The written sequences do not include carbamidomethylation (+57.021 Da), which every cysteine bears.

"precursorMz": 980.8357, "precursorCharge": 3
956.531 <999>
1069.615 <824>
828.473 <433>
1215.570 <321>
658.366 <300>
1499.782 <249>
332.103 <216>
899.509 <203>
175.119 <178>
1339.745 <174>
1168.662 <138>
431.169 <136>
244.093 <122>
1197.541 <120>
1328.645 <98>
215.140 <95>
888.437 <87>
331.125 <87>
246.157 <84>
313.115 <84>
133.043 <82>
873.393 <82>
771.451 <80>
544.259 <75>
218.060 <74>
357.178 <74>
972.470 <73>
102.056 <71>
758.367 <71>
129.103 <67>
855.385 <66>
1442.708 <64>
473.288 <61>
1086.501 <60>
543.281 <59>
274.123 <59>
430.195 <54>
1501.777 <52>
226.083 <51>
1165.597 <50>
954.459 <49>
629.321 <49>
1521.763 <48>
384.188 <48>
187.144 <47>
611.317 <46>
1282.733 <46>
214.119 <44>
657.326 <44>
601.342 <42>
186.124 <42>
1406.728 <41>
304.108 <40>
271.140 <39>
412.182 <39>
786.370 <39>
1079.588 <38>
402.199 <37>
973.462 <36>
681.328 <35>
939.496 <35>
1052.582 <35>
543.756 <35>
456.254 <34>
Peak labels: 175.119 (y1 +R), 246.157 (y2 +A), 473.288 (y4 +NI), 601.342 (y5 +Q), 658.366 (y6 +G), 771.451 (y7 +L), 828.473 (y8 +G), 899.509 (y9 +A), 956.531 (y10 +G), 1069.615 (y11 +L), 1168.662 (y12 +V), 1282.733 (y13 +N), 1339.745 (y14 +G), 1499.782 (y15 +C), 331.125 (b3 +ESN), 430.195 (b4 +V), 629.321 (b6 +KA), 758.367 (b7 +E), 873.393 (b8 +D), 972.470 (b9 +V), 1086.501 (b10 +N), 543.756 (b10++), 1215.570 (b11 +E), 1328.645 (b12 +L), 456.254 (y4-NH3), 939.496 (y10-NH3), 1052.582 (y11-NH3), 313.115 (b3-H2O), 412.182 (b4-H2O), 611.317 (b6-H2O), 855.385 (b8-H2O), 954.459 (b9-H2O), 1197.541 (b11-H2O), 102.056 (a1), 402.199 (a4), 186.124 (int. NV-CO), 214.119 (int. NV), 218.060 (int. CG), 226.083 (int. NE-H2O), 244.093 (int. NE), 271.140 (int. GNV), 274.123 (int. IC), 332.103 (int. CGN), 357.178 (int. NEL), 431.169 (int. CGNV), 133.043 (imm C(cam))
Best hit: ESNVKAEDVNELICGNVLGAGLGQNIAR
Match probability: 98%
Calculated monoisotopic mass: 2939.4771 Da | Precursor error: +2.8 ppm | Matched intensity: 87% | Cleavages seen: 23 of 27 | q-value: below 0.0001 | Precursor neutral mass: 2939.485 Da

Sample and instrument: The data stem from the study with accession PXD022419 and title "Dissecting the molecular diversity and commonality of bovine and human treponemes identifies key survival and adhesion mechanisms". Experimental condition: material: cell pellet. Enzymatic digestion was performed using trypsin. Source instrument: Q Exactive.